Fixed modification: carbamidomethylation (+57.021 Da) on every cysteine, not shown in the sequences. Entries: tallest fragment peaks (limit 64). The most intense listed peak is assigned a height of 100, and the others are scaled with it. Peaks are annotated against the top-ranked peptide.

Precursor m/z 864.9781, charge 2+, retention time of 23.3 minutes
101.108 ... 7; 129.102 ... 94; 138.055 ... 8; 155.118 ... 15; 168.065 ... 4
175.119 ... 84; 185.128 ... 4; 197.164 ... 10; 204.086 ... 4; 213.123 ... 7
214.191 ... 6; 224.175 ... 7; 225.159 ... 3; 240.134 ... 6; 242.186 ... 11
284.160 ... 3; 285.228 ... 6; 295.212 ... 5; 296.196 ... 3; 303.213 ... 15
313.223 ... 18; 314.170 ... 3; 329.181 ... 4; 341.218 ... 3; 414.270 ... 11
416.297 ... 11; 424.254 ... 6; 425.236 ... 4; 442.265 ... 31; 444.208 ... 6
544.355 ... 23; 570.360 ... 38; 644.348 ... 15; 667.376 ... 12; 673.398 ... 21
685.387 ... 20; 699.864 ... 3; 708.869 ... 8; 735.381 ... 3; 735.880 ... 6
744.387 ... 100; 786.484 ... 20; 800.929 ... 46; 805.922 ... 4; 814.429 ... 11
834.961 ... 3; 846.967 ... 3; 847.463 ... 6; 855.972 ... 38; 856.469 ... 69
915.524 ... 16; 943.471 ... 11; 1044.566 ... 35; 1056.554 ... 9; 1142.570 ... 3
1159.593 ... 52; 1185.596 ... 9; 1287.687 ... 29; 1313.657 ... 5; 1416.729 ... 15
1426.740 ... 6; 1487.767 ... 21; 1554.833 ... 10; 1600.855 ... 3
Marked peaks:
  175.119 y1 +R
  303.213 y2 +K
  416.297 y3 +L
  544.355 y4 +Q
  673.398 y5 +E
  786.484 y6 +I
  915.524 y7 +E
  1044.566 y8 +E
  1159.593 y9 +D
  1287.687 y10 +K
  644.348 y10 2+
  1416.729 y11 +E
  708.869 y11 2+
  1487.767 y12 +A
  744.387 y12 2+
  1600.855 y13 +I
  800.929 y13 2+
  242.186 b2 +KI
  313.223 b3 +A
  442.265 b4 +E
  570.360 b5 +K
  685.387 b6 +D
  814.429 b7 +E
  943.471 b8 +E
  1056.554 b9 +I
  1185.596 b10 +E
  1313.657 b11 +Q
  1426.740 b12 +L
  1554.833 b13 +K
  1142.570 y9-NH3
  699.864 y11-H2O 2+
  735.381 y12-H2O 2+
  735.880 y12-NH3 2+
  224.175 b2-H2O
  225.159 b2-NH3
  295.212 b3-H2O
  296.196 b3-NH3
  424.254 b4-H2O
  425.236 b4-NH3
  667.376 b6-H2O
  101.108 a1
  214.191 a2
  285.228 a3
  414.270 a4
  855.972 parent-H2O 2+
  856.469 parent-NH3 2+
  185.128 int IA
  314.170 int IAE
  329.181 int AEK
  444.208 int AEKD
Shortlist:
#1 KIAEKDEEIEQLKR (near certain, 99%)
Modified residues: none | Calculated monoisotopic mass: 1727.9418 Da | Mass error: -0.1 ppm | Explained intensity: 84% | Neutral mass: 1727.942 Da | Order not shown by the fragments: none

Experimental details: Organism(s): Homo sapiens. Recorded for this sample: method: strong cation exchange fractionation; extract: strong cation exchange peptide fraction; fraction: SCX fraction 5. Cleavage enzyme: trypsin. MS/MS fragmentation: HCD.